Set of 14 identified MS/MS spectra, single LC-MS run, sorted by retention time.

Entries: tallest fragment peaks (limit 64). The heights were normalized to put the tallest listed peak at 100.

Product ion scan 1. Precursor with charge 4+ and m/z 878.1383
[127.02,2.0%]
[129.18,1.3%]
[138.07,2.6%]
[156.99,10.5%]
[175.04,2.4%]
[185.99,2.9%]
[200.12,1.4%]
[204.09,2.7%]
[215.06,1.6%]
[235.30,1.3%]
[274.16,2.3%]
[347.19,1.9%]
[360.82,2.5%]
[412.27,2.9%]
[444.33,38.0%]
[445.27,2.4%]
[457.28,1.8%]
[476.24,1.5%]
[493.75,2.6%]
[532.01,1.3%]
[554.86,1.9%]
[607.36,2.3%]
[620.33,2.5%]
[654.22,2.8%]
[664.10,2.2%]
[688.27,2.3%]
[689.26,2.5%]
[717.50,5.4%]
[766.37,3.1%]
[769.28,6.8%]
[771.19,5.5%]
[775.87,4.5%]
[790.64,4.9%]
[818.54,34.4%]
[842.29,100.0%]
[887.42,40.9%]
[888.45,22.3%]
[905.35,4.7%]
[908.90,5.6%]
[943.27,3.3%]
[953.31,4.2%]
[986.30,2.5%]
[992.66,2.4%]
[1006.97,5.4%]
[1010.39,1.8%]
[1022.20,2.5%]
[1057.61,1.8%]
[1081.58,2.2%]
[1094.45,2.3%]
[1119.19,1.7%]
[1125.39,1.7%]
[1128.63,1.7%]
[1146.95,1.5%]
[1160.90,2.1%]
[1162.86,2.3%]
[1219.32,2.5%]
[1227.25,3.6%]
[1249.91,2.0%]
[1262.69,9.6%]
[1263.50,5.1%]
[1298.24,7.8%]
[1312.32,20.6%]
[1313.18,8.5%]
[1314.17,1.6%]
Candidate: SSEEGSRSSDDSWGRGSHGTSSSEAVPGQEELSK [probable]
Formula: C139H217N45O62
Observed mass: 3508.524 Da
What each peak is: 156.99: b2-H2O, 175.04: b2, 444.33: y8^2, 493.75: y9^2, 818.54: b24^3, 842.29: b25^3, 887.42: y8, 888.45: y8 isotope, 1227.25: b24^2, 1262.69: b25^2, 1312.32: b26^2

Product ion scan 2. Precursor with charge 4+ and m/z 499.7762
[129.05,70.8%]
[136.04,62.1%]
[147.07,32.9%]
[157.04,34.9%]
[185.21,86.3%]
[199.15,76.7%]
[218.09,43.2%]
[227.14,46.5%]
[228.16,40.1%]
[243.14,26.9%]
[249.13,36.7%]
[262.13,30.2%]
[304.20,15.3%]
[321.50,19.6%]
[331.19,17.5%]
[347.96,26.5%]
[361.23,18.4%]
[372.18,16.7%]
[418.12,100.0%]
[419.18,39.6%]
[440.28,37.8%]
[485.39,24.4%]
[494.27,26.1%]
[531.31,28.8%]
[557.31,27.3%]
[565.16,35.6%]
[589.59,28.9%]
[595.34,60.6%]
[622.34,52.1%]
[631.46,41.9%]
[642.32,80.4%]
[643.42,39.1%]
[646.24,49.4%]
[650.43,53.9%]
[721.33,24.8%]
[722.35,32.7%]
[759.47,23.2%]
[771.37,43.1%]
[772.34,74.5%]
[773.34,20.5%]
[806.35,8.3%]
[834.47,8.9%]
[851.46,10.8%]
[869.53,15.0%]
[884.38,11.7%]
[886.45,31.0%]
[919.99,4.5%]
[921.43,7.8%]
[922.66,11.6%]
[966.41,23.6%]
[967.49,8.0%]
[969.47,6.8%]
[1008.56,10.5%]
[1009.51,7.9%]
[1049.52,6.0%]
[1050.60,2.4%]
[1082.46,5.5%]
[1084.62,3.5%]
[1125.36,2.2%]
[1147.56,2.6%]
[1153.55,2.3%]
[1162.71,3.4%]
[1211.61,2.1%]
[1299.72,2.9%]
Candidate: IVGGKEIPGHSGEIGAYIAK [confident]
Formula: C90H146N24O27
Observed mass: 1995.076 Da
What each peak is: 129.05: y1-H2O, 136.04: Imm-Y, 147.07: y1, 185.21: a2, 218.09: y2, 331.19: y3, 494.27: y4, 557.31: y16^3, 565.16: y5, 595.34: y18^3, 622.34: y6, 631.46: b13^2, 650.43: y13^2, 771.37: y15^2, 834.47: b9-NH3, 851.46: b9, 921.43: y9, 1008.56: y10, 1009.51: y10 isotope, 1299.72: y13

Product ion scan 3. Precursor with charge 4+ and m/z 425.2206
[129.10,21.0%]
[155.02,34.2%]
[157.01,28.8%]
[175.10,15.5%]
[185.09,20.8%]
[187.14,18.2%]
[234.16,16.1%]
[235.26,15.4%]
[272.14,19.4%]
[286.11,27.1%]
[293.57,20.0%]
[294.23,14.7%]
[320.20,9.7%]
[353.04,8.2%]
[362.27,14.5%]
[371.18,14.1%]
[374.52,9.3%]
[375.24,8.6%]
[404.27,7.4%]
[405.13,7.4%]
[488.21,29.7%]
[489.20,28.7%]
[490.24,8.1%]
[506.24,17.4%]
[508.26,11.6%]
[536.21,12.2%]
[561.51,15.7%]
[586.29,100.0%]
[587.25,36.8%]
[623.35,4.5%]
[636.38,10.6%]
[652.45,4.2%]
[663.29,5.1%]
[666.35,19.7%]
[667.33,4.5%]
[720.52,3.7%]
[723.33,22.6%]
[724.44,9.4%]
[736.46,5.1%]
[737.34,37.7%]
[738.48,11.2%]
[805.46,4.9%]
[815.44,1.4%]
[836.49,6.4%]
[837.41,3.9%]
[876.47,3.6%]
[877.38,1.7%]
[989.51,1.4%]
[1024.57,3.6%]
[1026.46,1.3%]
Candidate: KFETAPGMIHPGAWR [confident]
Formula: C78H116N22O19S
Observed mass: 1696.853 Da
What each peak is: 157.01: y1-H2O, 175.10: y1, 293.57: y5^2, 362.27: y6^2, 374.52: y10^3, 405.13: b3, 488.21: b9^2 or b4-H2O, 506.24: b4, 561.51: y10^2, 586.29: y5, 587.25: y5 isotope, 723.33: y6, 724.44: y6 isotope, 836.49: y7, 837.41: y7 isotope, 1024.57: y9

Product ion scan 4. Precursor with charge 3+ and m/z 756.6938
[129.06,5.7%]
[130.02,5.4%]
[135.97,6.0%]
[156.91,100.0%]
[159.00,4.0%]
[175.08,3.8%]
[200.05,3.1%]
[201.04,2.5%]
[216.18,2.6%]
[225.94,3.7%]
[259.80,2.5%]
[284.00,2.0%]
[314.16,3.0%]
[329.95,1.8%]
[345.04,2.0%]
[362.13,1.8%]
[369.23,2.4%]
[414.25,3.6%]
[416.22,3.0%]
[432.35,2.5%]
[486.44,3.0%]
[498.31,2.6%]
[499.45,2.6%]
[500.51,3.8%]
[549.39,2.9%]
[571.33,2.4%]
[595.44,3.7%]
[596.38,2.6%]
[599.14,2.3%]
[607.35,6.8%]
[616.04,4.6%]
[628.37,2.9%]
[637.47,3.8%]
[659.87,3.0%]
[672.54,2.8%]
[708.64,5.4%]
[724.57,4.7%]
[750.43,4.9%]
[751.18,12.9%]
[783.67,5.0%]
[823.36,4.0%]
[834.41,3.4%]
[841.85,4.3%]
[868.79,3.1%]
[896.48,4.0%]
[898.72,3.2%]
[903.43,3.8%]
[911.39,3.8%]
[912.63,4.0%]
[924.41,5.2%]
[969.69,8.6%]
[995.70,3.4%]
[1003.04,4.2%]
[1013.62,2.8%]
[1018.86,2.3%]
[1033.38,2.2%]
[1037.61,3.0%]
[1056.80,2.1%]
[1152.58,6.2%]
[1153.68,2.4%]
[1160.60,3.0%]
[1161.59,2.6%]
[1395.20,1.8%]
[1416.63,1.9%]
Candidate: ENSPHWEHVDLTDIYKER [confident]
Formula: C100H146N28O33
Observed mass: 2267.060 Da
What each peak is: 135.97: Imm-Y, 156.91: y1-H2O, 159.00: Imm-W, 175.08: y1, 414.25: y3-H2O, 432.35: y3, 751.18: b6, 823.36: y6, 924.41: y7, 969.69: y15^2, 1037.61: y8, 1152.58: y9, 1153.68: y9 isotope

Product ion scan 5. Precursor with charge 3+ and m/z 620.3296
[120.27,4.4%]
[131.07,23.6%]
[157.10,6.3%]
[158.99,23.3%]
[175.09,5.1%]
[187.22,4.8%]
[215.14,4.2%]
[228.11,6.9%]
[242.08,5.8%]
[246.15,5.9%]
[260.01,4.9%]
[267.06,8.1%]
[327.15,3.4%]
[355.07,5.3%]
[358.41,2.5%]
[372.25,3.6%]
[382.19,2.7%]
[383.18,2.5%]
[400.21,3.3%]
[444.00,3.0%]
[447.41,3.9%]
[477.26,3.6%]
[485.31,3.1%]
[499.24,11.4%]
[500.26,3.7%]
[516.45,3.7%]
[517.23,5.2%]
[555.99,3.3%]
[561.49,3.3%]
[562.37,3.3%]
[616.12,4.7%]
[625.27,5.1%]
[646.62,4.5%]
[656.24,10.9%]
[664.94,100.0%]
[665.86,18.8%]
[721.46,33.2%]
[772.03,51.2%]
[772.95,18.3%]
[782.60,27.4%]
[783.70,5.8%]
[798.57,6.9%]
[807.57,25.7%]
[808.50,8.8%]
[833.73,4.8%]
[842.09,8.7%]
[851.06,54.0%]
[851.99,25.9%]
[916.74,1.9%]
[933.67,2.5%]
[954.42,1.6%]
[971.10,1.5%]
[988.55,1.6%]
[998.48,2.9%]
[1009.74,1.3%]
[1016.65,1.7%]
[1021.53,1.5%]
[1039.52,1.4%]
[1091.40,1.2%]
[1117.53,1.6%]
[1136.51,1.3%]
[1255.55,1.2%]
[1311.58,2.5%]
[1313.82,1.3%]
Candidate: SASATLPSRVEGWAALSR [confident]
Formula: C80H131N25O26
Observed mass: 1857.967 Da
What each peak is: 131.07: a2, 157.10: y1-H2O, 175.09: y1, 228.11: b3-H2O, 246.15: b3, 400.21: b5-H2O, 499.24: y5-H2O, 517.23: y5, 656.24: y12-H2O^2 or y12-NH3^2, 664.94: y12^2, 721.46: y13^2, 772.03: y14^2, 798.57: y15-H2O^2, 807.57: y15^2, 842.09: y16-H2O^2, 851.06: y16^2, 988.55: y9

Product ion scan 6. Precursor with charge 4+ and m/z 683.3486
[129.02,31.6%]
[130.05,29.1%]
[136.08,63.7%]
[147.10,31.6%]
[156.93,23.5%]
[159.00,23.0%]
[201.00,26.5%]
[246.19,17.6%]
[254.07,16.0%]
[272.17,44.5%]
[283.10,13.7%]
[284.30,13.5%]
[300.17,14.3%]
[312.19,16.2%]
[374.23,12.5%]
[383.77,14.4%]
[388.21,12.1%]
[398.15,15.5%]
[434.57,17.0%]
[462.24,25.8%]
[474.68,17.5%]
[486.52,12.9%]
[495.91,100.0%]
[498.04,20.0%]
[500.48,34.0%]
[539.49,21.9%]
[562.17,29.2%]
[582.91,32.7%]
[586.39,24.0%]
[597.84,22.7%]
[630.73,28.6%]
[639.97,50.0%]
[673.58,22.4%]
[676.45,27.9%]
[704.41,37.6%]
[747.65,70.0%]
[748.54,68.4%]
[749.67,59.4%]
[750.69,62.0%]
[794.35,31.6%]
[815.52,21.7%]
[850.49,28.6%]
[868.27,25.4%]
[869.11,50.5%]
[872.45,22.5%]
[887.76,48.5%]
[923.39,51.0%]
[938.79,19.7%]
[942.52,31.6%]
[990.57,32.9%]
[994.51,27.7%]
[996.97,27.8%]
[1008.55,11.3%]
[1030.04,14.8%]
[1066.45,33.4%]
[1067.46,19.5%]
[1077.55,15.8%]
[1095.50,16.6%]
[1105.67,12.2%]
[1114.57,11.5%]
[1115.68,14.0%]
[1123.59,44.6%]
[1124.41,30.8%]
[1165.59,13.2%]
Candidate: FERPTYEAELSENSPIGHSVIQVK [confident]
Formula: C121H188N32O40
Observed mass: 2729.365 Da
What each peak is: 129.02: y1-H2O, 136.08: Imm-Y, 147.10: y1, 246.19: y2, 374.23: y3, 462.24: b7^2, 498.04: b8^2, 539.49: y10^2, 562.17: b9^2, 582.91: y11^2, 586.39: y5, 639.97: y12^2, 673.58: y6, 704.41: y13^2, 747.65: y14^2, 794.35: b6, 850.49: y8-NH3, 869.11: y16^2, 923.39: b7, 994.51: b8, 1077.55: y10, 1095.50: a9, 1123.59: b9, 1124.41: b9 isotope

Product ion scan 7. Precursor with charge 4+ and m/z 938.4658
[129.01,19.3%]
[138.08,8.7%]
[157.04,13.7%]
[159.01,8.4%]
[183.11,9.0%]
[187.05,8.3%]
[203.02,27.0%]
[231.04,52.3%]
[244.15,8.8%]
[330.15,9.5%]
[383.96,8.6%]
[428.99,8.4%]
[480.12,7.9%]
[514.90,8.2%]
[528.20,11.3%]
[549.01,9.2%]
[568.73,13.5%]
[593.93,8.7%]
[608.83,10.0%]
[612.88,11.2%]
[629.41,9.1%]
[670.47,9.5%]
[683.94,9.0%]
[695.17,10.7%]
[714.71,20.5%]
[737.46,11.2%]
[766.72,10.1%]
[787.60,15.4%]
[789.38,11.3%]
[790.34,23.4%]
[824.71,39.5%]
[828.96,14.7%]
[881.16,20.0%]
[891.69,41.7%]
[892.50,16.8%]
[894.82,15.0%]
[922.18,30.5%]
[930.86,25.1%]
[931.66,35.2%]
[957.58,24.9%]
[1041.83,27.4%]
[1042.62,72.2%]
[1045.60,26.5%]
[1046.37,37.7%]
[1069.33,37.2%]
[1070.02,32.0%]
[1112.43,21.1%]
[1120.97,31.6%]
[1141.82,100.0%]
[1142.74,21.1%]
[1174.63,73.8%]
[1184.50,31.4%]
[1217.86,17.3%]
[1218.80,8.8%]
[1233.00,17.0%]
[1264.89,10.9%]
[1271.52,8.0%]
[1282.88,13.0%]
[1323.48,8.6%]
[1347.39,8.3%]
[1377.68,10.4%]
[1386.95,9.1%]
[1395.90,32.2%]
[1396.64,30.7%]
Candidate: TEVSEANTEPEPVKPEGLVVNGKEEEPSVEEALSK [confident]
Formula: C160H260N40O63
Observed mass: 3749.834 Da
What each peak is: 129.01: y1-H2O, 203.02: a2, 231.04: b2, 330.15: b3, 480.12: y9^2, 528.20: b5-H2O, 766.72: y14^2, 790.34: y22^3, 922.18: y17^2, 931.66: b26^3, 1069.33: y30^3 or b30^3, 1120.97: y21^2, 1174.63: y33^3, 1184.50: y22^2, 1282.88: y24^2, 1347.39: y25^2, 1395.90: y26^2, 1396.64: b26^2

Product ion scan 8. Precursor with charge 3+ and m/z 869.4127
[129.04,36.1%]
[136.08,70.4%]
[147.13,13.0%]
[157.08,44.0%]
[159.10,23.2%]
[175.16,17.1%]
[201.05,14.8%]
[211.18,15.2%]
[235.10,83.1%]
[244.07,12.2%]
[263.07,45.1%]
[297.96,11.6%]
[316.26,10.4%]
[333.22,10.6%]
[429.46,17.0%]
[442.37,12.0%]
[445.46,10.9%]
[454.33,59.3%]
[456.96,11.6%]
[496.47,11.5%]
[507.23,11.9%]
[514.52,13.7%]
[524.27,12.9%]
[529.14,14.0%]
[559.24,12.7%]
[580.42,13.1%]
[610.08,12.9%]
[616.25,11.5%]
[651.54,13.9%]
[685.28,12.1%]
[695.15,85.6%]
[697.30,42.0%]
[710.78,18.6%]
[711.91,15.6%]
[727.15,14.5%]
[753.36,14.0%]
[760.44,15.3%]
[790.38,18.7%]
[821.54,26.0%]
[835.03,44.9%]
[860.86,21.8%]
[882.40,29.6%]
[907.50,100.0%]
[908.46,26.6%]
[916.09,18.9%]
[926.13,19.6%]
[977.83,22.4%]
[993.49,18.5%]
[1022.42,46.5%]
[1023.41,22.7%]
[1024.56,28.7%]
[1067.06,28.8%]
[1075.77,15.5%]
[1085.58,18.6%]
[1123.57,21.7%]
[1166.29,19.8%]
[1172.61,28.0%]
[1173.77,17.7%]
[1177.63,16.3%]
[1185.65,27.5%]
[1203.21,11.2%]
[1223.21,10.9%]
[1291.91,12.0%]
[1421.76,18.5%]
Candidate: YVVDSSKPSTDLEYDPLSNYSAR [probable]
Formula: C114H172N28O42
Observed mass: 2605.216 Da
What each peak is: 136.08: Imm-Y, 157.08: y1-H2O, 175.16: y1, 235.10: a2, 263.07: b2, 333.22: y3, 454.33: y8^2, 496.47: y4, 610.08: y5, 697.30: y6, 907.50: y8, 908.46: y8 isotope, 1022.42: y9, 1023.41: y9 isotope, 1185.65: y10, 1421.76: b13

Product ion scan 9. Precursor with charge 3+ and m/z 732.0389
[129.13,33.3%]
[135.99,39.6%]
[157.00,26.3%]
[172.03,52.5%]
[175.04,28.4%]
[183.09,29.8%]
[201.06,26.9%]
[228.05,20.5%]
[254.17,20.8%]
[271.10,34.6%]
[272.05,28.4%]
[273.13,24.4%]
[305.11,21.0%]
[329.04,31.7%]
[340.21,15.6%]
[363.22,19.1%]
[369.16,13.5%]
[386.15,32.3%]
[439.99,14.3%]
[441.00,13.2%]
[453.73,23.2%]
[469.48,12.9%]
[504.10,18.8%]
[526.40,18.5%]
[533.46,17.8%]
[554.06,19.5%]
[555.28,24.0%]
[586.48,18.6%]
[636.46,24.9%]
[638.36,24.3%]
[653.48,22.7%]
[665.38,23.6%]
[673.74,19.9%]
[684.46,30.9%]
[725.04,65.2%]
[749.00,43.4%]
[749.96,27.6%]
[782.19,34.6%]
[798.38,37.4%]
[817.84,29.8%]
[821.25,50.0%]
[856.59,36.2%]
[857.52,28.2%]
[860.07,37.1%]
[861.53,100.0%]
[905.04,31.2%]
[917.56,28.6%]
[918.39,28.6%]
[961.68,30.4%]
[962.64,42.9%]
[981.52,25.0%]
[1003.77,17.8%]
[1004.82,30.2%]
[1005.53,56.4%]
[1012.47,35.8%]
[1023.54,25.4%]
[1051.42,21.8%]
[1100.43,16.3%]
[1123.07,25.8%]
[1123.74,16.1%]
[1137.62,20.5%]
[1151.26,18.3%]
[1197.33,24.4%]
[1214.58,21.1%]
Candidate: NGVDVNICNQNGLNALHLASK [probable]
Formula: C91H152N30O31S
Observed mass: 2193.095 Da
What each peak is: 129.13: y1-H2O, 172.03: b2, 254.17: b3-NH3, 271.10: b3, 305.11: y3, 369.16: b4-NH3, 386.15: b4, 555.28: y5, 586.48: b11^2, 798.38: y15^2, 905.04: y17^2, 962.64: y18^2, 1012.47: y19^2, 1023.54: y10, 1137.62: y11

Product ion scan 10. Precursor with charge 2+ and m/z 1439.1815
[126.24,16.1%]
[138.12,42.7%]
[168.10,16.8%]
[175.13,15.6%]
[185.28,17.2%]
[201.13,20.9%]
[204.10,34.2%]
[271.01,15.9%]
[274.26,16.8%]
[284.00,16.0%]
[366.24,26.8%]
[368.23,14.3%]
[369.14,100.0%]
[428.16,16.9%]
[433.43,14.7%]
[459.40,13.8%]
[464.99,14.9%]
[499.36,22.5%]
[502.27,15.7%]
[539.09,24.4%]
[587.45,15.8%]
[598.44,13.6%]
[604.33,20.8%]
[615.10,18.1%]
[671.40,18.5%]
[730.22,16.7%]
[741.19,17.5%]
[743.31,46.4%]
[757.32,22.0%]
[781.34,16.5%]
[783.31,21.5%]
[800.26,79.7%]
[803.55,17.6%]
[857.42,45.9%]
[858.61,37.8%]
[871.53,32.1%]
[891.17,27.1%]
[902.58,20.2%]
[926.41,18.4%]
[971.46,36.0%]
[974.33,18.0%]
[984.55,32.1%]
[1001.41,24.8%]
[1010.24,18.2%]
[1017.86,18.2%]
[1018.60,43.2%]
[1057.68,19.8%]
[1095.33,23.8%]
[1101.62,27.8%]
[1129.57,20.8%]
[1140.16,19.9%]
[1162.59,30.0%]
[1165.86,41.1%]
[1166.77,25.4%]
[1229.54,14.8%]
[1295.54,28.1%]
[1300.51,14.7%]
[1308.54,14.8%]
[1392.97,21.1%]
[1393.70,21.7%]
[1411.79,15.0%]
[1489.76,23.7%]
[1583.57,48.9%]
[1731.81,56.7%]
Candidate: MIQNQNAAFQPNQYQMLGGPGGYPPR [probable]
Formula: C126H189N37O37S2
Observed mass: 2876.348 Da
What each peak is: 175.13: y1, 369.14: y3, 598.44: b5-NH3, 615.10: b5, 743.31: y7, 783.31: b7-NH3 or y8-NH3, 800.26: b7 or y8, 857.42: y9, 871.53: b8, 1001.41: b9-NH3, 1018.60: b9, 1101.62: y11, 1129.57: b10-NH3, 1229.54: y12, 1731.81: y16

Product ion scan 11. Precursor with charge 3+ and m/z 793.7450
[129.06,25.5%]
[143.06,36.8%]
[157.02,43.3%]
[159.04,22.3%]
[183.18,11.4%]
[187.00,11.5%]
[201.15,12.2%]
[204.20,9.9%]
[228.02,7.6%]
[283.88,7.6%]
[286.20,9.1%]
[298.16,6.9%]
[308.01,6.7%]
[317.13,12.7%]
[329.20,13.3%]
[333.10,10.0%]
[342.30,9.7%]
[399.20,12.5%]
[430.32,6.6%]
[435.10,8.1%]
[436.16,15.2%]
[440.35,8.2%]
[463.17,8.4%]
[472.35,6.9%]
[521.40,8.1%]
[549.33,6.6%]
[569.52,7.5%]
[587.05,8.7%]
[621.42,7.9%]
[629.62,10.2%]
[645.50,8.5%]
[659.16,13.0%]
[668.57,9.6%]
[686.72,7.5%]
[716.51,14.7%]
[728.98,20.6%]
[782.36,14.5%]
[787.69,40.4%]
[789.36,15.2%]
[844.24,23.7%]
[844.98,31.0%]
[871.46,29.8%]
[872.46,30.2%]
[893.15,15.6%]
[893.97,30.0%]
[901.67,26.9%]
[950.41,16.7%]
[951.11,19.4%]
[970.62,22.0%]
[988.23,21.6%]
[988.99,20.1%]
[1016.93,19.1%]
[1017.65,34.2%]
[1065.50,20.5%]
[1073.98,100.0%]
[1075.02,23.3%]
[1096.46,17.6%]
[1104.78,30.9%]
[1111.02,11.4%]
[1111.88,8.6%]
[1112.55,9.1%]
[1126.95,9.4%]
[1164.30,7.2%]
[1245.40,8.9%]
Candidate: ASSTCQLTFENVKVPETNILGK [probable]
Formula: C103H171N27O35S
Observed mass: 2378.213 Da
What each peak is: 129.06: y1-H2O, 159.04: b2, 187.00: y2-NH3, 204.20: y2, 228.02: b3-H2O, 317.13: y3, 329.20: b4-H2O, 430.32: y4, 645.50: y6, 787.69: p-H2O^3, 844.98: y15^2, 871.46: y8, 901.67: y16^2, 970.62: y9, 1016.93: y18^2, 1111.02: y20^2

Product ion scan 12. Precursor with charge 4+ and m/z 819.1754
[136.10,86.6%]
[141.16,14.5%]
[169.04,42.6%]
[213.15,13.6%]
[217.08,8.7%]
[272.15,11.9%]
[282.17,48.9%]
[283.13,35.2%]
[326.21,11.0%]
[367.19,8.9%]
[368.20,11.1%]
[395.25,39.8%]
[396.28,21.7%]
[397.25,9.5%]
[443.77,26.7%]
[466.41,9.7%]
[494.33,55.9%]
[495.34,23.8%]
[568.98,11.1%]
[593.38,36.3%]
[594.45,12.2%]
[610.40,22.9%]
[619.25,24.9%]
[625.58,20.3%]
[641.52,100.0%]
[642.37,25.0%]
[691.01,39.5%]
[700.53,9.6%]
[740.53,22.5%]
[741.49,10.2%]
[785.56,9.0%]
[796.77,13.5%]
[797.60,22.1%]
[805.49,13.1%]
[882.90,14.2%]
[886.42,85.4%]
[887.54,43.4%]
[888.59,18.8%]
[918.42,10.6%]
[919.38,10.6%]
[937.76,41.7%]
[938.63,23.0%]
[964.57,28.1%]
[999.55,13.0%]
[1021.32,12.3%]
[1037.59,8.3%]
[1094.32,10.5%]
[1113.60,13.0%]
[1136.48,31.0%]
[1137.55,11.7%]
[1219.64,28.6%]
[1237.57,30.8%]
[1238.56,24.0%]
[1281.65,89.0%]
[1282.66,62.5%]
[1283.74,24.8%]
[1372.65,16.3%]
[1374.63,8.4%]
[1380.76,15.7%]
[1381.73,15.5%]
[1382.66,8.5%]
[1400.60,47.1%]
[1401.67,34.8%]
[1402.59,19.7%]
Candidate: INERYELCDTYPALLVVPANIPDEELKR [confident]
Formula: C146H233N37O46S
Observed mass: 3272.672 Da
What each peak is: 136.10: Imm-Y, 395.25: y6^2, 443.77: y7^2, 568.98: b9^2, 619.25: b10^2, 625.58: y17^3, 641.52: y11^2, 691.01: y12^2, 740.53: y13^2 or b12-H2O^2, 805.49: b6, 886.42: y7, 887.54: y7 isotope, 918.42: b7, 937.76: y17^2, 999.55: y8, 1021.32: b8, 1113.60: y9, 1136.48: b9, 1137.55: b9 isotope, 1237.57: b10, 1238.56: b10 isotope, 1281.65: y11, 1282.66: y11 isotope, 1380.76: y12, 1381.73: y12 isotope, 1400.60: b11, 1401.67: b11 isotope

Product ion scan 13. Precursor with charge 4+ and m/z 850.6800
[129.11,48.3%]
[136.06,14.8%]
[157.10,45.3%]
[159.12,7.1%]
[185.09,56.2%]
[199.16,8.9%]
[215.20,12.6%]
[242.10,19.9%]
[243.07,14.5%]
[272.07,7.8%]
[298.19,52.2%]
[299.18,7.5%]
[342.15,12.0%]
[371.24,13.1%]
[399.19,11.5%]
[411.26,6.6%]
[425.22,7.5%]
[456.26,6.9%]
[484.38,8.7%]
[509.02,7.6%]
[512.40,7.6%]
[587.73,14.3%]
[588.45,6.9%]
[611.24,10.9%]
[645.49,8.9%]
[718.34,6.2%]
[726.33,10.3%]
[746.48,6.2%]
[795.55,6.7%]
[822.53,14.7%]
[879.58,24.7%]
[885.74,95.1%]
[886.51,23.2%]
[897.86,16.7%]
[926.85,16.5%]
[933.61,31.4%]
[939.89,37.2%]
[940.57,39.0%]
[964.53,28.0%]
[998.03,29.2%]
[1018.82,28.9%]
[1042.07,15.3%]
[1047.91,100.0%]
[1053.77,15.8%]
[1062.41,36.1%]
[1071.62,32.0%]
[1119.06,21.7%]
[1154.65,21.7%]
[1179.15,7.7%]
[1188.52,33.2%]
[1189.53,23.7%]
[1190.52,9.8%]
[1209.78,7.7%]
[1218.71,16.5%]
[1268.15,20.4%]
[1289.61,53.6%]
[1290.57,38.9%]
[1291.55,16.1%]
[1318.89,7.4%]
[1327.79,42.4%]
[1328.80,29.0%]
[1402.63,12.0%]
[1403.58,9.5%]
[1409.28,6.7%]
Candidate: LKEIVYPSIDESHWLSNVDGTHWLEYIR [probable]
Formula: C157H231N39O46
Observed mass: 3398.691 Da
What each peak is: 136.06: Imm-Y, 157.10: y1-H2O, 159.12: Imm-W, 242.10: b2, 371.24: b3, 456.26: a4, 484.38: b4, 509.02: y7^2, 587.73: y9^2, 645.49: y10^2, 718.34: a6, 746.48: b6, 879.58: y6, 885.74: y22^3, 939.89: y23^3, 1053.77: y26^3, 1179.15: y19^2, 1289.61: y10, 1290.57: y10 isotope, 1327.79: y22^2, 1409.28: y23^2

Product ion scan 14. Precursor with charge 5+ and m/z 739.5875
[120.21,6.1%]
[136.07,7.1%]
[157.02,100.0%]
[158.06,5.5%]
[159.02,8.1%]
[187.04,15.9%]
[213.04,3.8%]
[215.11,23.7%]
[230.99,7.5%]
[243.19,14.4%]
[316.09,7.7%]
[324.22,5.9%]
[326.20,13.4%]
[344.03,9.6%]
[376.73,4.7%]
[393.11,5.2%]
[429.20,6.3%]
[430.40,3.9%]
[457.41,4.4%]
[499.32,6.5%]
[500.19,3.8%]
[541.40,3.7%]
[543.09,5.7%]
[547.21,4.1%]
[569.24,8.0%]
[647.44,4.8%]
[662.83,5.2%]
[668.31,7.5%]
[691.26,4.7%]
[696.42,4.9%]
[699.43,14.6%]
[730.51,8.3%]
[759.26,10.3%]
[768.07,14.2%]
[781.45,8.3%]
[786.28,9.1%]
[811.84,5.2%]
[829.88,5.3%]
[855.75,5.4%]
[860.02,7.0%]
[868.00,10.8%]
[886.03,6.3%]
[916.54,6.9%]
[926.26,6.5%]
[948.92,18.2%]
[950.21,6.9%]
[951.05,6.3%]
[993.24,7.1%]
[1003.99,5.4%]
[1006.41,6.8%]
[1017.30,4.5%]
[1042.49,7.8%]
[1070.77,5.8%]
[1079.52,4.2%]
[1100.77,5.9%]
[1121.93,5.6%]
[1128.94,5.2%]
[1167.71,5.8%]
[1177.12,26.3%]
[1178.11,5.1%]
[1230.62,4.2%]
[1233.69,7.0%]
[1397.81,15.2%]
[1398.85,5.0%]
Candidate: IETLLTEWNKNPDMLFTIHPVDGTFLVWHVK [probable]
Formula: C174H261N41O46S
Observed mass: 3692.901 Da
What each peak is: 120.21: Imm-F, 159.02: Imm-W, 215.11: a2, 243.19: b2, 316.09: a3, 326.20: b3-H2O, 344.03: b3, 457.41: b4, 569.24: y4, 668.31: y5, 699.43: y12^2, 768.07: y13^2, 781.45: y6, 948.92: y16^2, 1070.77: y18^2, 1233.69: y21^2, 1397.81: y12, 1398.85: y12 isotope

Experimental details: organism=Mus musculus. Sample conditions: strain: Swiss; material: brain synaptic membrane fraction; time: postnatal day 15. The proteins had been digested by trypsin. Instrument: Orbitrap Fusion, HCD. Fragment m/z values are accurate only to about 0.5.